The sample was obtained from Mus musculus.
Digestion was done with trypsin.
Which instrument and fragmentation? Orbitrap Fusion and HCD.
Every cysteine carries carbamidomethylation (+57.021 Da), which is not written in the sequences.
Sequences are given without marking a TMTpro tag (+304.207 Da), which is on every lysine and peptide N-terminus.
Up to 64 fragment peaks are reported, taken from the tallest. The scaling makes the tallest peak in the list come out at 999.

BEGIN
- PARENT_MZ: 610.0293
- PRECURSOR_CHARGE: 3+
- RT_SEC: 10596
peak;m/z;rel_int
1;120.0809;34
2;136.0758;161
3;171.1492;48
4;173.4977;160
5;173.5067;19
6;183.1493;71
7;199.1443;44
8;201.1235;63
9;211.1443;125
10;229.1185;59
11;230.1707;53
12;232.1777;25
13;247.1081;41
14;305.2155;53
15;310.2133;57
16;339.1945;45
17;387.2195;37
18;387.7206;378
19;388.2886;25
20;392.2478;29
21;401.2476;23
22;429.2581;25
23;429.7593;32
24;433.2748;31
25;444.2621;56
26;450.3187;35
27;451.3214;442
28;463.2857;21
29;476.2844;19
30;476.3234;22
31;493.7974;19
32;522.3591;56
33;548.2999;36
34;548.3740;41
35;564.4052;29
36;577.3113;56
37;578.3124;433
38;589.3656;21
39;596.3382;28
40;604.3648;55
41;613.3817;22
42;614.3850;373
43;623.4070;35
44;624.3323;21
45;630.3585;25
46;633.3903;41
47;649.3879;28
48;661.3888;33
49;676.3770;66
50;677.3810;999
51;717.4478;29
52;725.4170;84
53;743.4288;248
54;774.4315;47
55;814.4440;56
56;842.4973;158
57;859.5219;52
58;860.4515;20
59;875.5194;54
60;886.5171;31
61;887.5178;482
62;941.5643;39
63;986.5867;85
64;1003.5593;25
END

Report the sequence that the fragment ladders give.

The precursor sits at m/z 610.0293 with charge 3+, so the neutral mass is 1827.066 Da.

The y series is read from the C-terminus and starts from water plus a proton (19.018):
y1 451.3214: +432.3036 = K(+304.21)
y2 614.3850: +163.0636 = Y
y3 743.4288: +129.0438 = E
y4 842.4973: +99.0685 = V
y5 941.5643: +99.0670 = V
Between the last y ion and the whole peptide (MH+): 886.51 = an unread stretch

For the b series, read from the N-terminus and start from a proton (1.007):
b1 392.2478: +391.2405 = S with the terminal +304.21
b2 463.2857: +71.0379 = A
b3 578.3124: +115.0267 = D
b4 677.3810: +99.0686 = V
b5 774.4315: +97.0505 = P
b6 887.5178: +113.0863 = L/I
b7 986.5867: +99.0689 = V

Peptide match SADVPLVVEYK; calc. mass 1827.064 Da. The ladders do not distinguish L from I.

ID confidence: firm, 99%
Identified fragments: y1 = 451.3214, y2 = 614.3850, y3 = 743.4288, y4 = 842.4973, y5 = 941.5643, b1 = 392.2478, b2 = 463.2857, b3 = 578.3124, b4 = 677.3810, b5 = 774.4315, b6 = 887.5178, b7 = 986.5867, y3-H2O = 725.4170, a4 = 649.3879, a6 = 859.5219, int(VV-CO) = 171.1492, int(PL-CO) = 183.1493, int(VV) = 199.1443, int(VE-CO) = 201.1235, int(PL) = 211.1443, int(VE) = 229.1185, int(VPL) = 310.2133, Imm-Y = 136.0758, tag ion = 305.2155